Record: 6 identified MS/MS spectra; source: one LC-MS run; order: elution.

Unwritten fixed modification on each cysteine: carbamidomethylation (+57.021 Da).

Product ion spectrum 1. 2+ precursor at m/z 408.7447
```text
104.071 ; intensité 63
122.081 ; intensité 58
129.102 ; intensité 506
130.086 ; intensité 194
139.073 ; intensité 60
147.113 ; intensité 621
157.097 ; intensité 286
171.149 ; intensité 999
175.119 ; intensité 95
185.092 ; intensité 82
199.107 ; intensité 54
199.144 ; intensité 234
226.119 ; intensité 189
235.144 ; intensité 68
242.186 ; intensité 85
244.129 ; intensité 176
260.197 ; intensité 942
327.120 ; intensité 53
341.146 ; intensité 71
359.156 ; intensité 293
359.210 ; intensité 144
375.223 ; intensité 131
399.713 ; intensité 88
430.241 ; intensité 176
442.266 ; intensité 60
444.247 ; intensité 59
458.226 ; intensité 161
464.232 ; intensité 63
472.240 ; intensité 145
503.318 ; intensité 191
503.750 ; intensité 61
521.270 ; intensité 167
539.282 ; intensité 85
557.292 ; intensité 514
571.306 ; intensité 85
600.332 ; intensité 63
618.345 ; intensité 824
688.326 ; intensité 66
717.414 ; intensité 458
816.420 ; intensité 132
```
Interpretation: VVDKDIK
Reliability: confident
Error: -0.5 ppm; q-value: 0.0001; From protein: HMG box domain-containing protein (AXG93_777s1140, A0A176VRX4); Order not shown by the fragments: none
Assigned peaks: y1-H2O = 129.102; y1-NH3 = 130.086; y1 = 147.113; a2 = 171.149; b2 = 199.144; y2-H2O = 242.186; internal DK = 244.129; y2 = 260.197; internal DKD = 359.156; y6^2 = 359.210; y3 = 375.223; b4 = 442.266; internal VDKD = 458.226; internal DKDI = 472.240; y4 = 503.318; b5-H2O = 539.282; b5 = 557.292; y5-H2O = 600.332; y5 = 618.345; y6 = 717.414

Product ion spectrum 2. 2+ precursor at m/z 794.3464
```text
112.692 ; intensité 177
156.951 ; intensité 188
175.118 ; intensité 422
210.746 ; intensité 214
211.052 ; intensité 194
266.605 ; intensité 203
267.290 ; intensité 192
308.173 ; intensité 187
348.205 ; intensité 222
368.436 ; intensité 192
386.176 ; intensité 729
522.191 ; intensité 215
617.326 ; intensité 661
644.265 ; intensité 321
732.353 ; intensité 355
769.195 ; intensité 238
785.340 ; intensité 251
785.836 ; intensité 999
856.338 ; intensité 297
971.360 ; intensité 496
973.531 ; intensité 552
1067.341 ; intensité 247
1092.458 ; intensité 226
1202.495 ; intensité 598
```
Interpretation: RGGDEEPDDEEALR
Reliability: probable
Error: -1.6 ppm; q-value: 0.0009; From protein: ABC transporter domain-containing protein (AXG93_673s1320, A0A176WKS9); Order not shown by the fragments: R1-D4, P7-D8, E10-L13
Assigned peaks: y1 = 175.118; b4 = 386.176; y5 = 617.326; b6 = 644.265; y6 = 732.353; p-H2O^2 = 785.340; p-NH3^2 = 785.836; b8 = 856.338; b9 = 971.360; y10 = 1202.495

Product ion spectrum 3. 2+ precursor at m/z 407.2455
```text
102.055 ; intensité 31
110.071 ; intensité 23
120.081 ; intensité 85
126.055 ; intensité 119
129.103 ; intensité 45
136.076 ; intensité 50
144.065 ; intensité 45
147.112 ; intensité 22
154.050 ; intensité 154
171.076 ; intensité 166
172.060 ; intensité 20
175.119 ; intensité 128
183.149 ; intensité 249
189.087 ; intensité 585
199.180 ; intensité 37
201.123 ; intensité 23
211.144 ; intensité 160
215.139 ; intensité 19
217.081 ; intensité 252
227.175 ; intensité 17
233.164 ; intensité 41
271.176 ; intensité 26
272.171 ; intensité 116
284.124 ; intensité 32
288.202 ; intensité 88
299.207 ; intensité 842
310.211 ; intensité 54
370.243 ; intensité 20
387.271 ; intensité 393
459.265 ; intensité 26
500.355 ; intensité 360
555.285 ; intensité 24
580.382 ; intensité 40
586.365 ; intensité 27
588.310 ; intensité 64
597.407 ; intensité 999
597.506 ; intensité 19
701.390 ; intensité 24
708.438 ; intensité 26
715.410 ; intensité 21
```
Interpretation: SEPLVIR
Reliability: confident
Error: +1.0 ppm; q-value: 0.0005; Order not shown by the fragments: S1-E2
Assigned peaks: imm. E = 102.055; y1 = 175.119; internal PL-CO = 183.149; a2 = 189.087; internal PL = 211.144; b2 = 217.081; y2-NH3 = 271.176; y2 = 288.202; y5^2 = 299.207; internal PLV = 310.211; y3-NH3 = 370.243; y3 = 387.271; y4 = 500.355; y5-NH3 = 580.382; y5 = 597.407; y6-H2O = 708.438

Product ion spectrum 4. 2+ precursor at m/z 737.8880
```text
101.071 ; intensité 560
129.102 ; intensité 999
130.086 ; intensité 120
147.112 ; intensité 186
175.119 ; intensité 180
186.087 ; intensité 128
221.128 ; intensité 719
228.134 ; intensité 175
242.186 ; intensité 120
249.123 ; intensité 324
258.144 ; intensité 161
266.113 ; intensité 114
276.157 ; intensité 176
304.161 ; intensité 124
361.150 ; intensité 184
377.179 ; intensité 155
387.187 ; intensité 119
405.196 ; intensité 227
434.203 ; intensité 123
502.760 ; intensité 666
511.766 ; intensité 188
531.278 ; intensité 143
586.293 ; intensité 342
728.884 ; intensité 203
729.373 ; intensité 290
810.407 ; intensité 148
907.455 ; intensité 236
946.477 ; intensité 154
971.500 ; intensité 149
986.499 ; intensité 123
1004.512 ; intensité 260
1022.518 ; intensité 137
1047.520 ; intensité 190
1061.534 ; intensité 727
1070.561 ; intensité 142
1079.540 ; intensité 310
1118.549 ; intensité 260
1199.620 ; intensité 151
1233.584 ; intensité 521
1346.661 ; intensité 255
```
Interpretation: KLDATAEELVEEK
Reliability: confident
Error: +3.5 ppm; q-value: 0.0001; From protein: Malate dehydrogenase (AXG93_2557s1030, A0A176WUC7); Order not shown by the fragments: A6-E7, E8-L9
Assigned peaks: y1-H2O = 129.102; y1-NH3 = 130.086; y1 = 147.112; b2 = 242.186; y2-H2O = 258.144; y2 = 276.157; y3-H2O = 387.187; y3 = 405.196; p-H2O^2 = 728.884; b7 = 729.373; y8 = 946.477; b9 = 971.500; y9 = 1047.520; b10 = 1070.561; y10 = 1118.549; b11 = 1199.620; y11 = 1233.584; y12 = 1346.661

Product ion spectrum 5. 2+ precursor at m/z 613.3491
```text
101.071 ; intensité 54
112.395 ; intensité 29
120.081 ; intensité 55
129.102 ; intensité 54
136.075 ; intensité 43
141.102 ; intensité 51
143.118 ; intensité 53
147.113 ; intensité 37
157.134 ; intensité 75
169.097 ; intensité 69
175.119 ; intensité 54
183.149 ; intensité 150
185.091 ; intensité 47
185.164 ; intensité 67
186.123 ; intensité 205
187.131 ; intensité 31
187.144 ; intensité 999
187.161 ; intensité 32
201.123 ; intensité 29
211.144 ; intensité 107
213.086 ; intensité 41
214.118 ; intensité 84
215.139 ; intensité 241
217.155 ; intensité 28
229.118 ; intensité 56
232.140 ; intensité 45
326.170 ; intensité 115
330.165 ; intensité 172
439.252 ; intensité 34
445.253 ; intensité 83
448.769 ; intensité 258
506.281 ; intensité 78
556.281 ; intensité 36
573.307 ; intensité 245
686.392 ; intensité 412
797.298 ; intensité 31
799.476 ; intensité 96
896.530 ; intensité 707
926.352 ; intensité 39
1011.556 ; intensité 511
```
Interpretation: TIDPIIQNVGR
Reliability: confident
Error: +0.8 ppm; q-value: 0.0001; From protein: DUF220 domain-containing protein (AXG93_3661s1430, A0A176VJI2); Order not shown by the fragments: T1-I2, N8-V9
Assigned peaks: imm. Q = 101.071; y1 = 175.119; internal PI-CO = 183.149; internal DP-CO = 185.091; internal NV-CO = 186.123; a2 = 187.144; internal ID-CO = 201.123; internal PI = 211.144; internal DP = 213.086; internal NV = 214.118; b2 = 215.139; internal ID = 229.118; y2 = 232.140; internal IDP = 326.170; b3 = 330.165; internal IDPI = 439.252; y4 = 445.253; y8^2 = 448.769; y9^2 = 506.281; y5-NH3 = 556.281; y5 = 573.307; y6 = 686.392; y7 = 799.476; y8 = 896.530; y9 = 1011.556

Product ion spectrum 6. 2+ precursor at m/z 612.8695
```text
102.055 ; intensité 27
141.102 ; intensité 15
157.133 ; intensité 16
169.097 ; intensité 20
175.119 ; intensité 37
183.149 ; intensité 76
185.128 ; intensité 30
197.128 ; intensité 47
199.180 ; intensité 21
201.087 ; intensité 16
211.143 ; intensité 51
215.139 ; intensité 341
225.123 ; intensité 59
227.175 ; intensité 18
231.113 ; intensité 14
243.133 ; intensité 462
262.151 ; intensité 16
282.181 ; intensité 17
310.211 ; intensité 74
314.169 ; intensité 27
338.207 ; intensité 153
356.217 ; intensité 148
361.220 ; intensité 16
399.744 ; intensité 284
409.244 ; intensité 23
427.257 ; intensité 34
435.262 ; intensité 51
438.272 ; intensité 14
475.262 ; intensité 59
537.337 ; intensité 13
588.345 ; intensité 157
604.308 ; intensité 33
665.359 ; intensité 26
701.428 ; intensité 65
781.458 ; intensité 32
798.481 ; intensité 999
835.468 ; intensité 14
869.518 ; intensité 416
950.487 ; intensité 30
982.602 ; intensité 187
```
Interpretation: ELIAPILNVSR
Reliability: confident
Error: +0.6 ppm; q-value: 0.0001; Order not shown by the fragments: E1-L2
Assigned peaks: a1 = 102.055; internal AP-CO = 141.102; internal IA-CO = 157.133; internal AP = 169.097; y1 = 175.119; internal PI-CO = 183.149; internal IA = 185.128; internal LI-CO = 199.180; internal PI = 211.143; a2 = 215.139; b2-H2O = 225.123; internal LI = 227.175; b2 = 243.133; y2 = 262.151; internal IAP = 282.181; b3-H2O = 338.207; b3 = 356.217; y3 = 361.220; y7^2 = 399.744; b4-H2O = 409.244; b4 = 427.257; y8^2 = 435.262; internal PILN = 438.272; y4 = 475.262; internal PILNV = 537.337; y5 = 588.345; y6 = 701.428; y7-NH3 = 781.458; y7 = 798.481; y8 = 869.518; y9 = 982.602

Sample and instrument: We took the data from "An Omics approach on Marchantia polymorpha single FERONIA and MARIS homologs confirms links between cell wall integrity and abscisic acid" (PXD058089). Sample origin: Marchantia polymorpha. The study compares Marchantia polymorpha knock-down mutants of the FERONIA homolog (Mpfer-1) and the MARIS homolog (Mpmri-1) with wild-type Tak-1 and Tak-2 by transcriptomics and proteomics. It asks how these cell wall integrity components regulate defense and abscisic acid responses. Proteins were proteolysed with trypsin. Fragmentation: HCD; instrument: Q Exactive Plus.